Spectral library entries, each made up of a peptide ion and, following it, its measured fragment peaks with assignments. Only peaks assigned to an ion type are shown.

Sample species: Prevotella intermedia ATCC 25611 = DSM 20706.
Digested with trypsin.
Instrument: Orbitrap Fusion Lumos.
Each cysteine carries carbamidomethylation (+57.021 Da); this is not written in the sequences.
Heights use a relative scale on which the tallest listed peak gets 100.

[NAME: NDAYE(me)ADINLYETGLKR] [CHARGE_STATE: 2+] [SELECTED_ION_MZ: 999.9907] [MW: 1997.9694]
136.0755 = 12 "imm(Y)"
175.1188 = 15 "y1"
202.0823 = 5 "a2"
207.1126 = 3 "internal-AY-CO"
213.0506 = 2 "b2-NH3"
230.0771 = 63 "b2"
235.1077 = 3 "internal-AY"
273.1194 = 8 "a3"
279.1341 = 6 "internal-YE(me)-CO"
283.1038 = 4 "b3-H2O"
284.0878 = 9 "b3-NH3"
301.1144 = 100 "b3"
303.2141 = 5 "y2"
307.1290 = 9 "internal-YE(me)"
312.1192 = 3 "internal-E(me)AD-H2O"
330.1297 = 6 "internal-E(me)AD"
350.1347 = 4 "internal-DAY"
378.1661 = 8 "internal-AYE(me)"
436.1830 = 6 "a4"
447.1513 = 4 "b4-NH3"
464.1780 = 18 "b4"
473.3200 = 7 "y4"
493.1934 = 9 "internal-DAYE(me)"
574.3677 = 20 "y5"
579.2415 = 3 "a5"
590.2106 = 4 "b5-NH3"
607.2364 = 7 "b5"
661.2477 = 3 "b6-NH3"
678.2737 = 2 "b6"
703.4104 = 16 "y6"
793.3004 = 6 "b7"
849.9396 = 3 "y14²⁺"
850.4421 = 3 "y14²⁺ iso1"
866.4735 = 30 "y7"
979.5574 = 17 "y8"
1076.5757 = 7 "y9-NH3"
1093.6001 = 52 "y9"
1189.6605 = 3 "y10-NH3"
1206.6841 = 35 "y10"
1304.6886 = 5 "y11-NH3"
1321.7103 = 41 "y11"
1375.7264 = 6 "y12-NH3"
1392.7472 = 54 "y12"
1517.7974 = 2 "y13-H2O"
1518.7852 = 4 "y13-NH3"
1535.8058 = 39 "y13"
1698.8689 = 15 "y14"
1769.9059 = 2 "y15"
Certainty: strong

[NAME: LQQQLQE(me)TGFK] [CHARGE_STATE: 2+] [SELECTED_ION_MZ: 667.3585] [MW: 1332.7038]
101.0705 = 15 "imm(Q)"
120.0805 = 9 "imm(F)"
129.1019 = 55 "y1-H2O"
130.0859 = 9 "y1-NH3"
147.1124 = 24 "y1"
225.1232 = 44 "b2-NH3"
242.1498 = 88 "b2"
257.1241 = 23 "internal-QQ"
351.2024 = 19 "y3"
353.1815 = 17 "b3-NH3"
370.2084 = 27 "b3"
452.2505 = 48 "y4"
481.2397 = 17 "b4-NH3"
498.2655 = 7 "b4"
537.7825 = 33 "y9-H2O²⁺"
595.3077 = 39 "y5"
601.8119 = 22 "y10-H2O²⁺"
705.3589 = 13 "y6-H2O"
706.3412 = 29 "y6-NH3"
723.3668 = 46 "y6"
836.4507 = 76 "y7"
947.4857 = 31 "y8-NH3"
964.5081 = 53 "y8"
1074.5574 = 19 "y9-H2O"
1075.5426 = 66 "y9-NH3"
1092.5677 = 100 "y9"
1203.5941 = 23 "y10-NH3"
Certainty: strong

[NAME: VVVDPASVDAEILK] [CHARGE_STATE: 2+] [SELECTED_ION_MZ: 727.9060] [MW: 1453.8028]
129.1020 = 11 "y1-H2O"
130.0860 = 3 "y1-NH3"
141.1019 = 5 "internal-PA-CO"
147.1125 = 9 "y1"
169.0969 = 11 "internal-PA"
171.1490 = 90 "a2"
187.1076 = 4 "internal-SV"
199.1439 = 100 "b2"
213.0865 = 3 "internal-DP"
215.1024 = 6 "internal-VD"
256.1291 = 4 "internal-PAS"
260.1970 = 6 "y2"
284.1239 = 5 "internal-DPA"
298.2125 = 7 "b3"
314.1711 = 11 "internal-VVD"
355.1982 = 3 "internal-PASV"
371.1560 = 3 "internal-DPAS"
373.2809 = 5 "y3"
413.2393 = 10 "b4"
470.2245 = 8 "internal-PASVD"
502.3233 = 5 "y4"
512.7875 = 6 "y10-H2O²⁺"
521.7927 = 56 "y10²⁺"
573.3607 = 13 "y5"
579.3051 = 4 "y11²⁺"
688.3871 = 17 "y6"
787.4553 = 14 "y7"
874.4875 = 34 "y8"
945.5242 = 20 "y9"
1042.5762 = 100 "y10"
1157.6023 = 43 "y11"
1256.6711 = 41 "y12"
Certainty: very strong

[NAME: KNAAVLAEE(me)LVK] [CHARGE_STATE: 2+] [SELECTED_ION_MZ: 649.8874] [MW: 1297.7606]
129.1019 = 100 "y1-H2O"
130.0859 = 18 "y1-NH3"
147.1125 = 33 "y1"
226.1184 = 13 "b2-NH3"
243.1448 = 13 "b2"
246.1810 = 19 "y2"
297.1560 = 10 "b3-NH3"
368.1917 = 9 "b4-NH3"
484.2861 = 16 "b5"
502.3240 = 21 "y4"
631.3619 = 7 "y5"
641.3759 = 21 "p-NH3²⁺"
702.4031 = 23 "y6"
797.4506 = 16 "b8"
815.4865 = 43 "y7"
914.5521 = 24 "y8"
940.5079 = 24 "b9"
985.5904 = 21 "y9"
1053.5958 = 18 "b10"
1056.6292 = 36 "y10"
1152.6510 = 11 "b11"
1170.6694 = 53 "y11"
Certainty: strong